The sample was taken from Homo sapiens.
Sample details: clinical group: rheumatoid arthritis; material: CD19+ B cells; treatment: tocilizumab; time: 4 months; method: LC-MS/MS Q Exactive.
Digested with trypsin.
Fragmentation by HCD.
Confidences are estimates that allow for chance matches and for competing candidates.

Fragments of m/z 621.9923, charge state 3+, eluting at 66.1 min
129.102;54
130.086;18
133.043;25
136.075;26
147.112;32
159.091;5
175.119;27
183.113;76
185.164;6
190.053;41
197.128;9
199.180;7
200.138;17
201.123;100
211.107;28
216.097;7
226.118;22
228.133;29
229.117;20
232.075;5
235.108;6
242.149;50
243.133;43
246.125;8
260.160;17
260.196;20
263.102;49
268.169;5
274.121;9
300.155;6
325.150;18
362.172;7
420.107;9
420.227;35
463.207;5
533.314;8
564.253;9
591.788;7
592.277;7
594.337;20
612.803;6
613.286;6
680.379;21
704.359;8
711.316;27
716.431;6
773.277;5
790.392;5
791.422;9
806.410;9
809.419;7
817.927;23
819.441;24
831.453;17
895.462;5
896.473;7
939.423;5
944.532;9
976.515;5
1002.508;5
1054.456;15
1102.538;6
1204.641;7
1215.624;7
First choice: EVNLRPQMSQFLC[+57.0215]LK selected as M+1
Certainty: 0.90
Alternative assignments: nothing close
Intensity explained: 42%
Cleavages seen: 8 of 14
Taxon: Homo sapiens
Observed mass: 1862.955 Da (M+1 peak)
Residues the ladder does not order: E1-V2, N3-L4, R5-M8, S9-Q10
Peak annotations: y_1 147.112, y_2 260.196, y_3 420.227, y_4 533.314, y_5 680.379, y_7 895.462, y_11²⁺ 704.359, y_13²⁺ 817.927, b_2 229.117, y_1-H2O 129.102, y_1-NH3 130.086, y_13-NH3²⁺ 809.419, b_2-H2O 211.107, b_3-H2O 325.150, b_5-H2O 594.337, b_7-H2O 819.441, a_2 201.123, C(cam) immonium 133.043, y_7+i 896.473